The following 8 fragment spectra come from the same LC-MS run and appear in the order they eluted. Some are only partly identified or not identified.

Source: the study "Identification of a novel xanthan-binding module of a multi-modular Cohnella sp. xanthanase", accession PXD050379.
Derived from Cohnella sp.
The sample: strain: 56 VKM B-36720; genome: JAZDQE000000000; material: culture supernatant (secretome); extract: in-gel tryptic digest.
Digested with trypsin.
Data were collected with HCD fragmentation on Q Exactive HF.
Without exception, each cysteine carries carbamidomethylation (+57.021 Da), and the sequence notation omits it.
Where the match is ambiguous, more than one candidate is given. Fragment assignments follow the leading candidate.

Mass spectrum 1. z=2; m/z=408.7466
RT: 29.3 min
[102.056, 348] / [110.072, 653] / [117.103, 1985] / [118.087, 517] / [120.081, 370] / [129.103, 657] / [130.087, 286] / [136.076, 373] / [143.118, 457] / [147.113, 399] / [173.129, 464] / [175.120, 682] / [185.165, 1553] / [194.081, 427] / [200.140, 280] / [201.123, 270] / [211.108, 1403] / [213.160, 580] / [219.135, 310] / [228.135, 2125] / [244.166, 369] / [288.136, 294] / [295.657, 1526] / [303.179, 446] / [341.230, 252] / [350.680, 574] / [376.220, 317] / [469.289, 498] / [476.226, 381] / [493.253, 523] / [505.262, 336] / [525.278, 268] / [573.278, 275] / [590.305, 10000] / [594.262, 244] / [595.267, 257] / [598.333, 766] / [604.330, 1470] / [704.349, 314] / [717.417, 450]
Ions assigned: 147.113 y(1); 376.220 y(4); 505.262 y(5); 604.330 y(6); 717.417 y(7); 213.160 b(2); 129.103 y(1)-H2O; 130.087 y(1)-NH3; 200.140 y(2)-H2O; 201.123 y(2)-NH3; 185.165 a(2); 102.056 imm(E)
Candidate peptides:
- VLVEASAK, probability 0.90
Matched intensity: 21%; Precursor neutral mass: 815.479 Da

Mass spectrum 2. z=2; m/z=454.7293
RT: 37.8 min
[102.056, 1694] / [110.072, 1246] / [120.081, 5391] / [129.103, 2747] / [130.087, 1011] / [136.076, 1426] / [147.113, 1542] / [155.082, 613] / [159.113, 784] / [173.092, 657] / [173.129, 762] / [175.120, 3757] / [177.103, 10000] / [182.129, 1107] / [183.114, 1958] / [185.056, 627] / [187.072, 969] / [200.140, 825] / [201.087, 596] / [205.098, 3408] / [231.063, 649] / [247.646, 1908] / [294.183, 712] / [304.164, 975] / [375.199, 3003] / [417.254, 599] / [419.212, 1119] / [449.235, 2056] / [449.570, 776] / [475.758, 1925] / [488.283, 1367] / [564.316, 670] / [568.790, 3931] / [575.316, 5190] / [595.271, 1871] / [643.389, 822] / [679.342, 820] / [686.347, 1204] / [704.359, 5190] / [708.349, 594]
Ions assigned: 175.120 y(1); 304.164 y(2); 375.199 y(3); 488.283 y(4); 575.316 y(5); 704.359 y(6); 205.098 b(2); 686.347 y(6)-H2O; 177.103 a(2); 173.092 internal AE-CO; 201.087 internal AE; 102.056 imm(E); 120.081 imm(F)
Candidate peptides:
- GFESIAER, probability 0.98
Matched intensity: 55%; Precursor neutral mass: 907.444 Da

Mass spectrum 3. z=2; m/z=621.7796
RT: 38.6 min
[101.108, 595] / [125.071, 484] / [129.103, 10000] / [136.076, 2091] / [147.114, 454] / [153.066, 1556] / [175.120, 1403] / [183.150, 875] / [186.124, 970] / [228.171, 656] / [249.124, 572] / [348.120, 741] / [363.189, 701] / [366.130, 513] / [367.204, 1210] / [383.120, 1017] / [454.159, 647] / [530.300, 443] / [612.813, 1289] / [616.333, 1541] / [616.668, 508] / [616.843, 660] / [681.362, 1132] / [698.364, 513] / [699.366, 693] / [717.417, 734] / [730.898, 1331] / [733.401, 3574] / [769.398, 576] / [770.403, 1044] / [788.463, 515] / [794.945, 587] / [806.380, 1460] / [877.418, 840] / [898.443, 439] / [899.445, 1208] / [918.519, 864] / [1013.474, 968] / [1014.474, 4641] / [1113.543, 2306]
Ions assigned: 175.120 y(1); 806.380 y(6); 877.418 y(7); 366.130 b(3); 348.120 b(3)-H2O; 136.076 imm(Y)
Candidate peptides:
- DSYAWTENTR, probability 0.60
- something unlisted, probability 0.40
Precursor neutral mass: 1241.545 Da
Looks chimeric with: KVDEAYNFVR (2+, m/z 620.82): 228.171 b(2); 698.364 y(5); 769.398 y(6); 898.443 y(7); 1013.474 y(8)

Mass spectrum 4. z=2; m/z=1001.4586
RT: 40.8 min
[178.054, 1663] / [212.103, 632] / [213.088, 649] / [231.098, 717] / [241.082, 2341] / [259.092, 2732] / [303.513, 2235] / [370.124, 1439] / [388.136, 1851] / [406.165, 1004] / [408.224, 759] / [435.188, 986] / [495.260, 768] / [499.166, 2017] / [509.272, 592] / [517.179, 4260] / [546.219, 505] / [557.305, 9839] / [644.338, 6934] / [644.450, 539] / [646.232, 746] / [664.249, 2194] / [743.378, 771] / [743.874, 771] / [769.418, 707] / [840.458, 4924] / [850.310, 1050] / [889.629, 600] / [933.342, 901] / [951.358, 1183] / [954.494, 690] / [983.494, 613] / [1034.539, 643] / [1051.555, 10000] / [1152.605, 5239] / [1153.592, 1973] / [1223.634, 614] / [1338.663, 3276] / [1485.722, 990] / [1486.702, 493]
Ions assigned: none
Candidate peptides: unassigned
Precursor neutral mass: 2000.903 Da

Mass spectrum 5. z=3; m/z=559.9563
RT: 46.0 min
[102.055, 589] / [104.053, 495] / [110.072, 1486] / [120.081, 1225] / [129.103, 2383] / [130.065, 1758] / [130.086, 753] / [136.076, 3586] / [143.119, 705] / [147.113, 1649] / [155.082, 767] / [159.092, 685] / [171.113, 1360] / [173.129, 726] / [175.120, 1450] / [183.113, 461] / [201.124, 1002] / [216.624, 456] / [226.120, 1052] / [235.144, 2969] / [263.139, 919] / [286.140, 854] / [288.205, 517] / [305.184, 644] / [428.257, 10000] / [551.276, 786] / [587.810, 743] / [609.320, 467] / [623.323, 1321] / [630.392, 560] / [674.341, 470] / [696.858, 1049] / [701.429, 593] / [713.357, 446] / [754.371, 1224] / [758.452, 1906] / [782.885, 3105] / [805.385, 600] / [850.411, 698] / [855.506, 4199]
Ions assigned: 147.113 y(1); 305.184 y(3); 587.810 y(11) 2+; 623.323 y(12) 2+; 696.858 y(13) 2+; 754.371 y(14) 2+; 782.885 y(15) 2+; 171.113 b(2); 286.140 b(3); 129.103 y(1)-H2O; 130.086 y(1)-NH3; 201.124 y(2)-NH3; 143.119 a(2); 102.055 imm(E); 120.081 imm(F)
Candidate peptides:
- LGDFAVERLEAGDSAK, probability 0.90
Matched intensity: 33%; Precursor neutral mass: 1676.847 Da

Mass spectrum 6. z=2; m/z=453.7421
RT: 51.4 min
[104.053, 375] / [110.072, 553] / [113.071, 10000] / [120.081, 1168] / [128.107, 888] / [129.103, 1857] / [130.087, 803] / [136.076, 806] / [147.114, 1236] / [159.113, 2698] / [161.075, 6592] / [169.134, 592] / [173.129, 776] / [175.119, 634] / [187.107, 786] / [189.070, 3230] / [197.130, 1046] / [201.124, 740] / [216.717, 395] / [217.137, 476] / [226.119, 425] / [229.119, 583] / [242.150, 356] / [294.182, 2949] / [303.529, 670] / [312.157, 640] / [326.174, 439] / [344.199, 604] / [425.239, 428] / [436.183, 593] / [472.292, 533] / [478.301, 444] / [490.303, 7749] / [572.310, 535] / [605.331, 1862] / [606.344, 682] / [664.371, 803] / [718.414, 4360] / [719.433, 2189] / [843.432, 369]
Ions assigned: 147.114 y(1); 294.182 y(2); 490.303 y(4); 605.331 y(5); 718.414 y(6); 189.070 b(2); 129.103 y(1)-H2O; 130.087 y(1)-NH3; 472.292 y(4)-H2O; 161.075 a(2); 169.134 internal PV-CO; 197.130 internal PV; 201.124 internal LD-CO; 229.119 internal LD; 312.157 internal DPV; 326.174 internal LDP; 344.199 internal PVF; 425.239 internal LDPV; 104.053 imm(M); 120.081 imm(F)
Candidate peptides:
- GMLDPVFK, probability 0.98
Matched intensity: 60%; Precursor neutral mass: 905.470 Da

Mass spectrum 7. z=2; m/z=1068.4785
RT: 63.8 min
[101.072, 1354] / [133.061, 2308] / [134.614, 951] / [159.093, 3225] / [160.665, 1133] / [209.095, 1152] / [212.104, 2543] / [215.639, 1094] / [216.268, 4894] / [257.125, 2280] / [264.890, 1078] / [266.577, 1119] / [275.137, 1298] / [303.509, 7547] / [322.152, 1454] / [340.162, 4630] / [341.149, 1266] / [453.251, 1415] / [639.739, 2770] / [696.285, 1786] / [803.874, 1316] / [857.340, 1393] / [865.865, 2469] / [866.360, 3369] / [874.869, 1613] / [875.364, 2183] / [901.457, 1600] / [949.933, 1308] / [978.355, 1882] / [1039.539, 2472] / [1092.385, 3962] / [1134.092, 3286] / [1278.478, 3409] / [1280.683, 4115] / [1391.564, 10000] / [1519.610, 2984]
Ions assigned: none
Candidate peptides: none found
Precursor neutral mass: 2134.942 Da

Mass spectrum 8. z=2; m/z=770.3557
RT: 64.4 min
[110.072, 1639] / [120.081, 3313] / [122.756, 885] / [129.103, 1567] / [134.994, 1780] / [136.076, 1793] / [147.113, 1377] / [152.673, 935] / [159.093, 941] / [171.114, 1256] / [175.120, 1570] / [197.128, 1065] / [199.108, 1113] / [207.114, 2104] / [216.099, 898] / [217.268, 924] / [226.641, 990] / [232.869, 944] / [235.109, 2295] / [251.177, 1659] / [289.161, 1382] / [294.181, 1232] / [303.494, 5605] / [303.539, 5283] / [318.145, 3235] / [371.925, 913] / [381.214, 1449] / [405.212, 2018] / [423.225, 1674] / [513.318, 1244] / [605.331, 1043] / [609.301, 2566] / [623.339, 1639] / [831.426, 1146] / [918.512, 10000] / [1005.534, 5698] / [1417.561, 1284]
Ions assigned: none
Candidate peptides: unknown
Precursor neutral mass: 1538.697 Da